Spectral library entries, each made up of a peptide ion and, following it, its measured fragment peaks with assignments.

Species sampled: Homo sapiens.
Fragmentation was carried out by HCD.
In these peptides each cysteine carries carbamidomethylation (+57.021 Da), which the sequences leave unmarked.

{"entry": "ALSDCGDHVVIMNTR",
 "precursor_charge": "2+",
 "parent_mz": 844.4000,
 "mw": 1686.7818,
 "peaks": {"101.071": 124, "110.072": [256, "imm(H)"], "120.081": 127, "126.055": 115, "127.039": 148, "129.103": 325, "130.086": 144, "133.043": [121, "imm(C(cam))"], "136.076": 203, "138.055": 275, "147.113": 225, "157.134": [369, "a2"], "163.060": 58, "168.066": 132, "173.044": 124, "175.119": [297, "y1"], "185.129": [253, "b2"], "197.128": 58, "204.087": 240, "228.134": 61, "276.167": [115, "y2"], "305.181": 123, "390.211": [207, "y3"], "485.268": [123, "y8++"], "501.303": 274, "521.250": [505, "y4"], "557.281": 277, "598.798": 132, "610.326": 124, "612.795": 144, "634.335": [667, "y5"], "648.330": 160, "651.309": [552, "y11++"], "662.327": 172, "708.823": [219, "y12++"], "715.813": 209, "731.398": 56, "733.403": [999, "y6"], "743.335": [86, "y13-H2O++"], "752.337": [779, "y13++"], "803.397": 65, "808.880": [139, "y14++"], "817.386": 66, "828.325": [118, "a8"], "832.471": [443, "y7"], "835.393": [272, "precursor-H2O++"], "835.890": [325, "precursor-NH3++"], "856.325": [303, "b8"], "870.343": 58, "911.517": 156, "927.398": [178, "a9"], "955.394": [273, "b9"], "969.535": [377, "y8"], "988.492": 178, "1003.073": 188, "1003.582": 293, "1054.460": [341, "b10"], "1084.553": [145, "y9"], "1101.583": 403, "1141.579": [307, "y10"], "1167.543": [221, "b11"], "1188.567": 61, "1302.605": 55, "1503.663": [68, "y13"]}}
Confidence: 0.99

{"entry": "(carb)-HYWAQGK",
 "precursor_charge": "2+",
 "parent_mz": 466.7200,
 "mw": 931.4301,
 "peaks": {"110.072": [999, "imm(H)"], "114.066": 53, "116.071": 35, "126.164": 27, "129.066": 33, "129.102": [451, "y1-H2O"], "130.064": 32, "130.086": [162, "y1-NH3"], "130.323": 31, "133.042": 33, "136.075": [154, "imm(Y)"], "147.113": [146, "y1"], "153.077": [337, "a1"], "156.076": 120, "157.133": 44, "167.055": 56, "169.097": 39, "172.229": 31, "174.458": 32, "175.120": 36, "181.072": [344, "b1"], "185.129": 36, "186.123": [67, "y2-H2O"], "203.102": 28, "204.080": 30, "204.134": [404, "y2"], "219.805": 38, "237.135": 47, "240.901": 28, "255.145": 44, "270.145": 40, "273.134": 157, "293.352": 33, "299.114": 222, "301.129": [265, "b4++"], "314.184": [65, "y3-H2O"], "315.166": [169, "y3-NH3"], "322.154": 38, "332.192": [124, "y3"], "332.806": 37, "344.135": [68, "b2"], "350.145": 40, "361.025": 265, "363.024": 629, "403.232": [290, "y4"], "422.186": 38, "433.085": 191, "445.220": 401, "458.209": [192, "precursor-NH3++"], "485.193": 224, "513.191": 141, "558.248": 50, "584.226": 150, "589.309": [268, "y5"], "600.267": 38, "752.372": [249, "y6"]}}
Confidence: 0.90

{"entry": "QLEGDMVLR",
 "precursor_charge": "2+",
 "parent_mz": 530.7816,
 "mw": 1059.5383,
 "peaks": {"112.089": [21, "imm(R-NH3)"], "116.072": 27, "129.067": 116, "141.067": 89, "143.119": 31, "152.108": 40, "156.114": 40, "158.093": [78, "y1-NH3"], "169.063": [28, "EG-H2O internal"], "169.135": 59, "175.120": [468, "y1"], "187.073": [56, "EG internal"], "196.146": 816, "197.130": 837, "203.123": [27, "MV-CO internal"], "209.094": 24, "213.162": [18, "VL internal"], "214.157": [371, "a2"], "215.141": [92, "LE-CO internal"], "217.135": 38, "224.141": [295, "b2-H2O"], "225.125": [203, "b2-NH3"], "231.119": [24, "MV internal"], "242.152": [70, "b2"], "243.135": [44, "LE internal"], "271.178": [137, "y2-NH3"], "284.090": [142, "EGD-H2O internal"], "288.205": [379, "y2"], "302.101": [94, "EGD internal"], "304.099": [61, "GDM internal"], "326.172": 31, "339.132": 145, "345.228": 59, "353.184": [86, "b3-H2O"], "354.167": [80, "b3-NH3"], "370.247": [30, "y3-NH3"], "371.195": [25, "b3"], "387.274": [279, "y3"], "403.168": [32, "GDMV internal"], "415.133": 59, "433.142": [22, "EGDM internal"], "460.255": 21, "486.204": 30, "508.208": 25, "512.769": 25, "514.202": 22, "518.316": [666, "y4"], "520.315": 45, "521.776": [652, "precursor-H2O++"], "525.235": [125, "b5-H2O"], "526.221": [113, "b5-NH3"], "571.324": 65, "573.341": 40, "633.343": [173, "y5"], "656.274": [50, "b6-H2O"], "672.354": [25, "y6-H2O"], "673.340": [21, "y6-NH3"], "690.365": [826, "y6"], "755.346": [49, "b7-H2O"], "801.397": [215, "y7-H2O"], "817.411": 20, "819.409": [999, "y7"], "932.492": [103, "y8"], "1045.560": 33}}
Confidence: 0.99

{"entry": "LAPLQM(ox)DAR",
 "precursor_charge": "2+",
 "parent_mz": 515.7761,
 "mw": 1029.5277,
 "peaks": {"129.103": 15, "141.103": [30, "AP-CO internal"], "157.135": [167, "a2"], "169.099": [50, "AP internal"], "173.130": 12, "175.120": [40, "y1"], "183.115": 25, "183.151": [238, "PL-CO internal"], "185.130": [84, "b2"], "201.125": 13, "208.066": 85, "210.081": 30, "211.146": [121, "PL internal"], "238.120": 29, "246.158": [394, "y2"], "255.021": 97, "270.147": 35, "273.031": 11, "282.183": [10, "b3"], "284.011": 14, "288.042": 35, "288.206": 26, "339.205": [50, "PLQ internal"], "361.185": [10, "y3"], "362.714": 66, "371.718": 10, "375.188": [32, "y6++"], "383.203": 12, "391.130": [10, "QM(ox)D internal"], "391.715": [160, "y7-CH4SO++"], "397.224": 28, "406.227": 34, "415.200": [11, "y7-NH3++"], "422.037": 10, "423.069": 58, "423.714": [999, "y7++"], "444.225": [36, "y4-CH4SO"], "459.232": [41, "y8++"], "508.223": [65, "y4"], "509.219": 10, "537.273": 35, "555.258": 27, "556.326": 41, "572.285": [165, "y5-CH4SO"], "588.339": 15, "601.270": [174, "PLQM(ox)D internal"], "618.270": [30, "y5-H2O"], "619.258": [30, "y5-NH3"], "620.327": 11, "620.824": 27, "627.362": 11, "636.283": [310, "y5"], "652.314": 11, "682.394": 14, "685.369": [96, "y6-CH4SO"], "724.419": 26, "742.426": 30, "749.367": [171, "y6"], "782.423": [244, "y7-CH4SO"], "846.422": [274, "y7"], "853.450": 11, "862.468": 46, "917.468": 12, "933.510": 14}}
Confidence: 0.99